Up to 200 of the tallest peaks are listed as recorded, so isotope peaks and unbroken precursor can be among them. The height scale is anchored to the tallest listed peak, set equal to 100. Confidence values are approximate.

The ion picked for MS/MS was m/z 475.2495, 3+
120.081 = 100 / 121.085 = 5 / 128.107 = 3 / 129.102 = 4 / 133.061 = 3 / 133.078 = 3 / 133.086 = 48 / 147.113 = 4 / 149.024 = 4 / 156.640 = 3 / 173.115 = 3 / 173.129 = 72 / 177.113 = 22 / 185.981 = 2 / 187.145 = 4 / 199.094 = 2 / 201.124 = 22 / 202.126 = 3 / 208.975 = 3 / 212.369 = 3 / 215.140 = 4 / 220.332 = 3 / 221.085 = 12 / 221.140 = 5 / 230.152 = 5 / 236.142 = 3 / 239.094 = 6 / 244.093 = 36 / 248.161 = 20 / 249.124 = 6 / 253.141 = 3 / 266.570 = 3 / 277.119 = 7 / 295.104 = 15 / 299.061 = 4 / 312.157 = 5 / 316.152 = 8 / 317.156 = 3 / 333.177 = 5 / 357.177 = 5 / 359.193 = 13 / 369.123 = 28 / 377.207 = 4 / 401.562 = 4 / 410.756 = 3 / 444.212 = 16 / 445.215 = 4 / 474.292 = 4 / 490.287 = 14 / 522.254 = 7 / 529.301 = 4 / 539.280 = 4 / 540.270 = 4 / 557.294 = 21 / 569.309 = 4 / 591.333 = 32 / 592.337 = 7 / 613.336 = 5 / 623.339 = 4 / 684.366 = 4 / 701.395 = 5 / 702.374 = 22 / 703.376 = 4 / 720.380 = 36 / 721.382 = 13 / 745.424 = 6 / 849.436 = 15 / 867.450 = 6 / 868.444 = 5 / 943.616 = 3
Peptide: SLDQIFETLETK
Match confidence: near certain, 99%
Other contenders: none found
Mass error: +1.7 ppm
Intensity explained: 68%
Backbone bonds with an ion: 10 of 11
Source protein: Cell division cycle-associated protein 4 (CDCA4, Q9BXL8)
Observed mass: 1422.727 Da
Interpreted peaks: immonium F at 120.081, immonium F M+1 at 121.085, y1-H2O at 129.102, y1 at 147.113, a2 at 173.129, int. TL-CO at 187.145, b2 at 201.124, b2 M+1 at 202.126, int. TL at 215.140, y2-H2O at 230.152, int. DQ at 244.093, y2 at 248.161, int. FE-CO at 249.124, int. FE at 277.119, b3 at 316.152, b3 M+1 at 317.156, int. LDQ at 357.177, y3-H2O at 359.193, y3 at 377.207, b4 at 444.212, b4 M+1 at 445.215, y4 at 490.287, a5 at 529.301, b5-H2O at 539.280, b5-NH3 at 540.270, b5 at 557.294, y5 at 591.333, y5 M+1 at 592.337, y6-H2O at 702.374, y6-H2O M+1 at 703.376, y6 at 720.380, y6 M+1 at 721.382, y7-H2O at 849.436, y7 at 867.450

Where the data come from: The sample comes from Homo sapiens. Digestion enzyme: trypsin. How were the ions fragmented? By HCD.